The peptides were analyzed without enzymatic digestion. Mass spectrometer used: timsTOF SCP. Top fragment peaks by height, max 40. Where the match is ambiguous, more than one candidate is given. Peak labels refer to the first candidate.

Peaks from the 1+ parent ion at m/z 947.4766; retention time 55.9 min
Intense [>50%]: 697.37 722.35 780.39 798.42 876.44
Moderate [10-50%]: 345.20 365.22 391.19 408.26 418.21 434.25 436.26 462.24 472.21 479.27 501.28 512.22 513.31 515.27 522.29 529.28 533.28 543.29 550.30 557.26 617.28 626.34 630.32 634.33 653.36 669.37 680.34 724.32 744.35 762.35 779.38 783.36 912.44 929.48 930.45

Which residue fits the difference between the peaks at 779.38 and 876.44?
gap=97.06; residue=proline (P); residue mass=97.05

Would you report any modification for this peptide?
Nope.

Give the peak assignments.
y4 at 512.22, y6 +PI at 722.35, y7 +G at 779.38, y8 +P at 876.44, b5 at 436.26, b6 +N at 550.30, b7 +F at 697.37, b8 +T at 798.42, y7-NH3 at 762.35, b6-NH3 at 533.28, b7-NH3 at 680.34, b8-H2O at 780.39, a5 at 408.26, a7 at 669.37, parent-NH3 at 930.45, int PGPI at 365.22, int PGPIN at 479.27, int PGPINF at 626.34

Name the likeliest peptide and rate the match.
APGPINFTM
Match confidence: 0.99
Lower-ranked matches: none found

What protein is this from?
Myosin regulatory light polypeptide 9 (MYL9, P24844), residues 77 to 85; the same sequence is also encoded elsewhere (other genes: 2).

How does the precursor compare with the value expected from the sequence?
m/z calculated: 947.4655. Resulting error: +11.7 ppm.